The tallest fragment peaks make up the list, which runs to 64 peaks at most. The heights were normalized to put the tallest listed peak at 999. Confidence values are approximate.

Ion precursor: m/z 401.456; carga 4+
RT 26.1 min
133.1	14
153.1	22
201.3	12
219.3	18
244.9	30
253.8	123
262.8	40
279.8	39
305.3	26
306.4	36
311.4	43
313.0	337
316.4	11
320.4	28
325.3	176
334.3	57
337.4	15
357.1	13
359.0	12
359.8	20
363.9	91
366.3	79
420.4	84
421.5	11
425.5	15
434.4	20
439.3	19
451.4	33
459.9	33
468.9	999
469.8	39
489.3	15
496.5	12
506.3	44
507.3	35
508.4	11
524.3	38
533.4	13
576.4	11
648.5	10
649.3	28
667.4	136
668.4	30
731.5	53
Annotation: y1 +K[+304.2054] = 451.4 | y2²⁺ +C[+57.0215] = 306.4 | y3²⁺ +D = 363.9 | y5²⁺ +PL = 468.9 | b3 +[+304.2054]-DSC[+57.0215] = 667.4 | y1-NH3 = 434.4 | b3-H2O = 649.3 | b1 or y4²⁺ = 420.4 | b3 iso1 = 668.4
Proposed peptide: [+304.2054]-DSC[+57.0215]PLDC[+57.0215]K[+304.2054] 99%
Mods: an iTRAQ 8-plex tag on the N-terminus, carbamidomethylation on C3, carbamidomethylation on C7 and an iTRAQ 8-plex tag on K8
Chemical formula: C52[13C]14H111N17[15N]2O22S2
Calculated monoisotopic mass: 1601.8003 Da
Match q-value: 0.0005
Observed mass: 1601.795 Da

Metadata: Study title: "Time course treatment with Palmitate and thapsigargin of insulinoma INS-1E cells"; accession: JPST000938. Species of origin: Rattus rattus. Recorded for this sample: material: INS-1E insulinoma cells; strain: INS-1E. Proteolytic enzyme: trypsin. Instrument: LTQ Orbitrap Velos; fragmentation: CID. The fragment scans are low resolution (about ±0.5 m/z).